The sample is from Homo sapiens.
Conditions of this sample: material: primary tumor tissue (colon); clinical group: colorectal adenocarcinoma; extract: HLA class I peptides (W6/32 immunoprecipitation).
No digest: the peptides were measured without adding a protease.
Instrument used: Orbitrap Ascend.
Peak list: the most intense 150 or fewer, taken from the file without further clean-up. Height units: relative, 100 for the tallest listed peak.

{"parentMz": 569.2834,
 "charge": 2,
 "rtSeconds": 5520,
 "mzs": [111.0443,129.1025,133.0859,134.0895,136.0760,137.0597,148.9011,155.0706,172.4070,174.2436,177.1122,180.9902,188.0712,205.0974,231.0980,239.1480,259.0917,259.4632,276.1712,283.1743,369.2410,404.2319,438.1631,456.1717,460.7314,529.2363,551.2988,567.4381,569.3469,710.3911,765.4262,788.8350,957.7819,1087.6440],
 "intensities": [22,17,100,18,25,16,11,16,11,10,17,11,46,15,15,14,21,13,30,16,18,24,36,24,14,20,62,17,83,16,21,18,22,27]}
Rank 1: EENTIFKAW, probability 0.99
Monoisotopic mass: 1136.5502 Da | Matched intensity: 22% | Cleavages seen: 5 of 8 | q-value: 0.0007 | Protein: Interferon regulatory factor 6 (IRF6, O14896) | Position in protein: 52-60
Identified fragments: 205.0974 y1, 231.0980 a2, 259.0917 b2, 404.2319 y3, 456.1717 b4-H2O, 551.2988 y4, 765.4262 y6